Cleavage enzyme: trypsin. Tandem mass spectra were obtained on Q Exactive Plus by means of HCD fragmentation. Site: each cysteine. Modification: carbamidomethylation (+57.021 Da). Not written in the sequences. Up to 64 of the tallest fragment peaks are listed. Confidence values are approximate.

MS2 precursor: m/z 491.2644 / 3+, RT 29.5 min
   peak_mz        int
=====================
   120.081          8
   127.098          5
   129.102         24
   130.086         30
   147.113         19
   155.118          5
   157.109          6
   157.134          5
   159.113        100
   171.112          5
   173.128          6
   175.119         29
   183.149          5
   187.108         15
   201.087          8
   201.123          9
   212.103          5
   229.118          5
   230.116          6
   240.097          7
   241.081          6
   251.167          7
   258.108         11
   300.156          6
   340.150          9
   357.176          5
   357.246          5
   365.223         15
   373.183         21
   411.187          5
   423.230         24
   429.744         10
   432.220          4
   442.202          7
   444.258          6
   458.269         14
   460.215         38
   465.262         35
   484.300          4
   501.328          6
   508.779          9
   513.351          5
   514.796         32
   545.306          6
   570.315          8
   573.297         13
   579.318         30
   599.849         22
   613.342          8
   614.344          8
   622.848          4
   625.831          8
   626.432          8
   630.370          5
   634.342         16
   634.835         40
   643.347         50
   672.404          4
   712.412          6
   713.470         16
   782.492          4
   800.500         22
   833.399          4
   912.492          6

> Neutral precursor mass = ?
1470.771 Da, found by subtracting 1.00728 from the m/z and multiplying the difference by 3.

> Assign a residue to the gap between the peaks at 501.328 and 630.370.
Spacing 129.042 -> glutamate (E), residue mass 129.043.

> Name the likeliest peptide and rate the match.
SVQEVAEVEAVRR
Confidence: 0.90

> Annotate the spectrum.
- y1, 175.119
- y4, 501.328
- y4²⁺, 251.167
- y5, 630.370
- y6²⁺, 365.223
- y7²⁺, 429.744
- y8²⁺, 465.262
- y9²⁺, 514.796
- y10²⁺, 579.318
- y11²⁺, 643.347
- b2, 187.108
- y1-H2O, 157.109
- y4-NH3, 484.300
- y5-NH3, 613.342
- y6-NH3, 712.412
- y8-NH3, 912.492
- y10-H2O²⁺, 570.315
- y11-H2O²⁺, 634.342
- y11-NH3²⁺, 634.835
- a2, 159.113
- VA internal, 171.112
- AE internal, 201.087
- EV-CO internal, 201.123
- EV internal, 229.118
- QE-CO internal, 230.116
- QE-H2O internal, 240.097
- QE internal, 258.108
- EVA internal, 300.156
- VQE internal, 357.176

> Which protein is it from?
Plectin (PLEC, A0A3Q1MRS3), residues 3171 to 3183.